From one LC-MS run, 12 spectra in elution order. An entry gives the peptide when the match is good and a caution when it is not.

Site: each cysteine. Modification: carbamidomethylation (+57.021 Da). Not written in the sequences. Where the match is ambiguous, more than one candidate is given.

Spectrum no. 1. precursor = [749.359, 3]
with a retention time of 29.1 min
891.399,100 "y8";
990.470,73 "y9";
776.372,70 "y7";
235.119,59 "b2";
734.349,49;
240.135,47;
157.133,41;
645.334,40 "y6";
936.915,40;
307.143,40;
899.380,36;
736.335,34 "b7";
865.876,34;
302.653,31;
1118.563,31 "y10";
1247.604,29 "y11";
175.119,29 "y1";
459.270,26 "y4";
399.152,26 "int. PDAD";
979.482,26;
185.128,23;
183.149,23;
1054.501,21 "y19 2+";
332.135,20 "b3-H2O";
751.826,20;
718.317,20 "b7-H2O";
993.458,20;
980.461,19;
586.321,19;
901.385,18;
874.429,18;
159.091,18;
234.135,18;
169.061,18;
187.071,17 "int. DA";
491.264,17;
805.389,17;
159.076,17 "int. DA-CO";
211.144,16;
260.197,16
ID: HPDADSLYVEKVDMGEGNLR isolated at M+1 [high]
Matched intensity: 50%
Backbone bonds with an ion: 11 of 19
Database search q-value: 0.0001
Source protein: Aminoacyl tRNA synthase complex interacting (EmuJ_001100200, A0A068YIZ3)
Residues the ladder does not order: D3-L7, Y8-V9, G15-E16, G17-L19

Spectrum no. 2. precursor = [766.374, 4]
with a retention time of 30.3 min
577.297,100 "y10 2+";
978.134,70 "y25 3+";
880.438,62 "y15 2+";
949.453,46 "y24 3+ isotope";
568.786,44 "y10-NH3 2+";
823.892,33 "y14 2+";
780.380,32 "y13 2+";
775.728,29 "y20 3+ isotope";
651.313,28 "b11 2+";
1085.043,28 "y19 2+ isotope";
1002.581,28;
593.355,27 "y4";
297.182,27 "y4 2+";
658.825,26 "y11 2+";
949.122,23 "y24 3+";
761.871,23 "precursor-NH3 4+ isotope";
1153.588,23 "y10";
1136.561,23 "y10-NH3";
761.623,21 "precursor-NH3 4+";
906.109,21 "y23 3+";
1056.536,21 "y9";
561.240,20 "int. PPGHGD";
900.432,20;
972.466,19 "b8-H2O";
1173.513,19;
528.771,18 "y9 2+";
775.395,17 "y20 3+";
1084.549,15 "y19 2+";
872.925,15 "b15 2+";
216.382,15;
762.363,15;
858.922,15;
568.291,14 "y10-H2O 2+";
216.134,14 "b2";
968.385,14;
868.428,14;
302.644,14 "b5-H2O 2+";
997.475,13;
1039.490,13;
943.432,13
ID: KSENYDRPPVDLSGWYPPGHGDVYRR isolated at M+2 [fairly high]
Matched intensity: 83%
Backbone bonds with an ion: 12 of 25
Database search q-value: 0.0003
Source protein: UTP--glucose-1-phosphate uridylyltransferase (EmuJ_000843500, A0A068Y7S5)
Residues the ladder does not order: N4-D6, P8-D11, G14-W15, P18-D22, V23-R26

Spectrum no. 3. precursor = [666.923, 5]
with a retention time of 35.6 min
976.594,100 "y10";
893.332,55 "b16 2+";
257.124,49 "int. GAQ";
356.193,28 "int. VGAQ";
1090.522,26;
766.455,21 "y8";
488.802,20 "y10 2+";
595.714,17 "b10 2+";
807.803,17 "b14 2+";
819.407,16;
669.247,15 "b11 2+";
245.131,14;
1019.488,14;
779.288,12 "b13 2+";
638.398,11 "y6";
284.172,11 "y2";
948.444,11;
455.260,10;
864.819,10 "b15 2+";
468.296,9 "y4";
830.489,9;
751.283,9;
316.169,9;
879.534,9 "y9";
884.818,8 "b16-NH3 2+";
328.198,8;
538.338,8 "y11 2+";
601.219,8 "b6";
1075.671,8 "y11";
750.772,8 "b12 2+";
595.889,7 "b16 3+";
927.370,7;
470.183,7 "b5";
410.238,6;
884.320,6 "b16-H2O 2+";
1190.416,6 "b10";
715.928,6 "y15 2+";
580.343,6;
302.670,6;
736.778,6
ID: GGSMHMYCHEFYGGNGIVGAQVPLGAGIALHK isolated at M+2 [high]
Matched intensity: 74%
Backbone bonds with an ion: 17 of 31
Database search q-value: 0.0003
Source protein: Pyruvate dehydrogenase E1 component subunit alpha (A0A068Y8I5)
Residues the ladder does not order: G1-H5, Y7-E10, V18-Q21, G25-A26, G27-I28, A29-L30, H31-K32

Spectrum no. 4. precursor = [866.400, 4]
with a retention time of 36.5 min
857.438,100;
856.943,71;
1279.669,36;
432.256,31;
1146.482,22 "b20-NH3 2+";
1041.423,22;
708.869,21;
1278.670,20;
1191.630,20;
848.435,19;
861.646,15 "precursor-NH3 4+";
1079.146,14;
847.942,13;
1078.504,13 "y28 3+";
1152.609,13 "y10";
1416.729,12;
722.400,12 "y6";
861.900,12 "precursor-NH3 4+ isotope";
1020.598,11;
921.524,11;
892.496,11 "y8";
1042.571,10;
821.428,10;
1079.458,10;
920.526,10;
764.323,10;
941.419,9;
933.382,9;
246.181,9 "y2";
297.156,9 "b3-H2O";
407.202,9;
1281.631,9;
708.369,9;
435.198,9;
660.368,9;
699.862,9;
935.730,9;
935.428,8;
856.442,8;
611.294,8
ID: QVSENGCGYLEDRRPSANCDPYAVTMMLVK isolated at M+2 [very low]; alternatively QVSEN(deam)GCGYLEDRRPSANCDPYAVTMMLVK isolated at M+1 [very low]
Either deamidation, or the instrument picked a heavier isotope.

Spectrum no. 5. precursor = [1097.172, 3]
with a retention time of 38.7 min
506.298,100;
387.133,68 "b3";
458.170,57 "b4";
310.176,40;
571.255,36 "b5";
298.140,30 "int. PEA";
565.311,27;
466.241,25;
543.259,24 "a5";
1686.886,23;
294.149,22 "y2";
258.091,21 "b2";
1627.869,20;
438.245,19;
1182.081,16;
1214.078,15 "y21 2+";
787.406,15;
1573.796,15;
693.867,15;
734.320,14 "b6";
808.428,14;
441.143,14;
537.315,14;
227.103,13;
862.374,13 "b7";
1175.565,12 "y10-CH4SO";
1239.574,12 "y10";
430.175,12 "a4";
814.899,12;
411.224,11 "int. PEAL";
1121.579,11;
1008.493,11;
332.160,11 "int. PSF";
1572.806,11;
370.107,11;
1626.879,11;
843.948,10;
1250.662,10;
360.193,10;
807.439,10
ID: CPEALYQPSFLGLECNGIHETTYNSIM(ox)K isolated at M+1 [fairly high]
Matched intensity: 43%
Backbone bonds with an ion: 8 of 27
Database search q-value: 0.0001
Residues the ladder does not order: C1-P2, P8-I18, H19-I26, M27-K28

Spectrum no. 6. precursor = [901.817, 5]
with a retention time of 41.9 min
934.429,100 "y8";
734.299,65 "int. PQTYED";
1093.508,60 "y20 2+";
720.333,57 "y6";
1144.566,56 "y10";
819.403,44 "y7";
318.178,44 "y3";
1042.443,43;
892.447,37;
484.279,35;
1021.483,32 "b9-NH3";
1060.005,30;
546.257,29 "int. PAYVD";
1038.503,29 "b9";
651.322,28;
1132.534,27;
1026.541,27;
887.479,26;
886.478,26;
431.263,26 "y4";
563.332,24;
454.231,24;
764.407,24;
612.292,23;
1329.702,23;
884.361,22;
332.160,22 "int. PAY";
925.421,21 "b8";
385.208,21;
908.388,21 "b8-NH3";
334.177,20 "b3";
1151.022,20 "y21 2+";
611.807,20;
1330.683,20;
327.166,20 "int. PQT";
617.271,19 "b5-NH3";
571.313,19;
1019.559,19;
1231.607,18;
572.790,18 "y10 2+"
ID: GYIWNYGALPQTYEDPAYVDPNTEAKGDNDPIDVCEIGNK isolated at M+3 [fairly high]
Matched intensity: 57%
Backbone bonds with an ion: 11 of 39
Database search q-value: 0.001
Source protein: Inorganic pyrophosphatase (EmuJ_000487400, A0A068Y611)
Residues the ladder does not order: G1-I3, W4-A8, P10-V19, P21-D30, P31-I32, C35-E36, G38-K40

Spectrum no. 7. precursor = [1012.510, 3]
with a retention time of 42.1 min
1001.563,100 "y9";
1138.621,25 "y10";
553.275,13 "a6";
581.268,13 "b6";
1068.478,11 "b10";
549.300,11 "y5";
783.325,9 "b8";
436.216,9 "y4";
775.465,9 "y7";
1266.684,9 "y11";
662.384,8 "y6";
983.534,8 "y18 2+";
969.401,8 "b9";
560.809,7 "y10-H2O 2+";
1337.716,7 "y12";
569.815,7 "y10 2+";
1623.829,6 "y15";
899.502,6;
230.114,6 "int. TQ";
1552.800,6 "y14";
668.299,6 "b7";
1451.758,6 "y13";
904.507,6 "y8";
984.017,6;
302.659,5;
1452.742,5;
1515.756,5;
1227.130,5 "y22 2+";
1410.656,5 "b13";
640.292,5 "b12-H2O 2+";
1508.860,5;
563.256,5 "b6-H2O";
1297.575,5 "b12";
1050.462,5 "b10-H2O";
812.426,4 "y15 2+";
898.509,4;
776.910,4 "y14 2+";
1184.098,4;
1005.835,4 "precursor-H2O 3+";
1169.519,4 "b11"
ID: GTLDGHSDWVTQLATNAQHPELLLSSSR isolated at M+2 [high]
Matched intensity: 89%
Backbone bonds with an ion: 19 of 27
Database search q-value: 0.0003
Source protein: Small ribosomal subunit protein RACK1 (EmuJ_001132500, A0A068YN68)
Residues the ladder does not order: G1-H6, S25-R28

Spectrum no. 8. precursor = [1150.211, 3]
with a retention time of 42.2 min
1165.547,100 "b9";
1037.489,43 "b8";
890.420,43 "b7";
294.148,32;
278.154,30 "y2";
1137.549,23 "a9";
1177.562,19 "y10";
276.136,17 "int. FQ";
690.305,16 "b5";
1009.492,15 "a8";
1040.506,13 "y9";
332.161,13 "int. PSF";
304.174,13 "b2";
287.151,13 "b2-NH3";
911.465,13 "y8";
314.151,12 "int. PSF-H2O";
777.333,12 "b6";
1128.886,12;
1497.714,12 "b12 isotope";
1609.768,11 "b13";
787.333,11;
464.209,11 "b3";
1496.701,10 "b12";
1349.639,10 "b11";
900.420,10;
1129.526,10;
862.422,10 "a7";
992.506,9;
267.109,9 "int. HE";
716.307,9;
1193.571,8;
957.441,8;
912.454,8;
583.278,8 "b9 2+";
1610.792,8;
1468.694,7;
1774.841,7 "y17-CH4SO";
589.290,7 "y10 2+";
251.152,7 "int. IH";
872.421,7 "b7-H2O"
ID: FRCPESLFQPSFLGM(ox)ESAGIHESTFNAIMK isolated at M+1 [fairly high]
Matched intensity: 79%
Backbone bonds with an ion: 14 of 29
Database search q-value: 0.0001
Residues the ladder does not order: F1-R2, P4-E5, P10-S11, G14-I20, S23-I28, M29-K30

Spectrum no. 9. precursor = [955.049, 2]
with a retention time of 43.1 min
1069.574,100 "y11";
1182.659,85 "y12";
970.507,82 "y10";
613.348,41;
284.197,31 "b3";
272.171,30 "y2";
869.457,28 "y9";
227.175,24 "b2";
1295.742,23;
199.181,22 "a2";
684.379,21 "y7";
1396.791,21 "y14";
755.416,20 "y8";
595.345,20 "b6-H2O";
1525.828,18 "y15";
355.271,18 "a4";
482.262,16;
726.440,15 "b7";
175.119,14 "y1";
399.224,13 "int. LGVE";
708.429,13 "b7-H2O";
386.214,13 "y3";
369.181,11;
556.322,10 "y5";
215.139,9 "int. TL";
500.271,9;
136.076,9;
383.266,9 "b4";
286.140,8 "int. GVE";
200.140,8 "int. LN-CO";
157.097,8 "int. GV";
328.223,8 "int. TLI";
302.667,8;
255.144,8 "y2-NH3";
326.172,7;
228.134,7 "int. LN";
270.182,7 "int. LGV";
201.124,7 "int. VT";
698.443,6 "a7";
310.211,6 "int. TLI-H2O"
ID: LLGVETLIVTNAAGGLNPR isolated at M+1 [high]
Matched intensity: 85%
Backbone bonds with an ion: 14 of 18
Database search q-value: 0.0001
Source protein: Purine nucleoside phosphorylase (A0A068Y2F6)
Residues the ladder does not order: T6-L7, A13-G14, G15-L16

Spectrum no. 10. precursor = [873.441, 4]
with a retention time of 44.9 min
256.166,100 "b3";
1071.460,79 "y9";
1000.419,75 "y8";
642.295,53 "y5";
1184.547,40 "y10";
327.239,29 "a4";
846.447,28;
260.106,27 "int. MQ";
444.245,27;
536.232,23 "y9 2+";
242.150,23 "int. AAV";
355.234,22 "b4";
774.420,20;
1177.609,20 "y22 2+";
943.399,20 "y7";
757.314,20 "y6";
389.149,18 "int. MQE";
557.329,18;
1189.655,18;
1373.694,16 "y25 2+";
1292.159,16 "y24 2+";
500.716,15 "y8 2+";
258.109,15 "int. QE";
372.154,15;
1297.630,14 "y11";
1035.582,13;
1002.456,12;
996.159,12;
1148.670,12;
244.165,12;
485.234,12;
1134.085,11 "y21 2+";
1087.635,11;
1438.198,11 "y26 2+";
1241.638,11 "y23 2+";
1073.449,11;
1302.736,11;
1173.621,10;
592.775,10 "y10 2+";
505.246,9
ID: IAAVMQEYTQSGGVRPFGVSLLIAGWDHNSER isolated at M+2 [high]
Matched intensity: 73%
Backbone bonds with an ion: 15 of 31
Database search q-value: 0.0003
Source protein: Proteasome subunit alpha type (EmuJ_001120300, A0A068YF74)
Residues the ladder does not order: I1-A3, M5-Q6, G12-L21, H28-R32

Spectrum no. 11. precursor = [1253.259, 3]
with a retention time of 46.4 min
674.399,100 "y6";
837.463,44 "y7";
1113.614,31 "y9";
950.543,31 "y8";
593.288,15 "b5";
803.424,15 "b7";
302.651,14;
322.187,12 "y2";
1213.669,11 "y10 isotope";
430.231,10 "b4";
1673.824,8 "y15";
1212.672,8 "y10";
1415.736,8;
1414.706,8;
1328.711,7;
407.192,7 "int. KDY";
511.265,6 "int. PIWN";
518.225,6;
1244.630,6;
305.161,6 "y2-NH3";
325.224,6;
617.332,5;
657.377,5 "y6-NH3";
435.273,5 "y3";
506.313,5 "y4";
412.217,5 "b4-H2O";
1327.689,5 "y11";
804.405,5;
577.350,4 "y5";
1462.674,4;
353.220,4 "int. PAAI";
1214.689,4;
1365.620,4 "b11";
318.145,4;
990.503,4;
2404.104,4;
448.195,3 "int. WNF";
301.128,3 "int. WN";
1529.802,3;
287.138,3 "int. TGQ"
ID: SVKDYPIWNFDGSSTGQAEGSN(deam)SDVYLYPAAIFR isolated at M+2 [medium]; alternatively SVKDYPIWN(deam)FDGSSTGQAEGSNSDVYLYPAAIFR isolated at M+2 [very low]; alternatively SVKDYPIWNFDGSSTGQAEGSNSDVYLYPAAIFR isolated at M+3 [very low]
Either deamidation, or the instrument picked a heavier isotope.
Source protein: Glutamine synthetase (EmuJ_000959900, A0A068YI65)

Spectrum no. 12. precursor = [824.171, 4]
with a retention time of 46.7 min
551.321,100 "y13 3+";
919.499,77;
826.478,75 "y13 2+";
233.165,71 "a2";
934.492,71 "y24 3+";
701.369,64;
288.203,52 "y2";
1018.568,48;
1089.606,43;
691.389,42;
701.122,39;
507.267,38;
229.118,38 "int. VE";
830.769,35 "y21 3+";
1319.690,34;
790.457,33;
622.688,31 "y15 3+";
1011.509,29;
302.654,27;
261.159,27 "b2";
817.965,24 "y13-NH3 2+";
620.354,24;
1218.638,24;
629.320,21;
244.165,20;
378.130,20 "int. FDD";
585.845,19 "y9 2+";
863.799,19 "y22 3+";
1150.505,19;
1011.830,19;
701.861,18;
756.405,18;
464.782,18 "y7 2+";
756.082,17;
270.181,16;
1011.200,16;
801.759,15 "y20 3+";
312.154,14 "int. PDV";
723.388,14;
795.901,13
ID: IFDDPDVSHVEGDVDPIRDLEIIREELR isolated at M+2 [fairly high]
Matched intensity: 47%
Backbone bonds with an ion: 10 of 27
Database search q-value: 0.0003
Source protein: Obg-like ATPase 1 (A0A068Y7Q6)
Residues the ladder does not order: I1-F2, P5-D6, H9-D13, V14-D15, P16-D19, L20-E21, I22-E26, L27-R28

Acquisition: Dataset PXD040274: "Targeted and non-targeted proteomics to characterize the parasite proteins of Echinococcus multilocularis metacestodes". Species: Echinococcus multilocularis. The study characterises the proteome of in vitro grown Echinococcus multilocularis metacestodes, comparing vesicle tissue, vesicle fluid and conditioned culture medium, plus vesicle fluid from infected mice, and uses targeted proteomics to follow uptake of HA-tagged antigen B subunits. Sample conditions: material: metacestode vesicle tissue; method: nanoLC C18, Q Exactive, data-dependent label-free. enzyme=trypsin. Fragmentation method: HCD.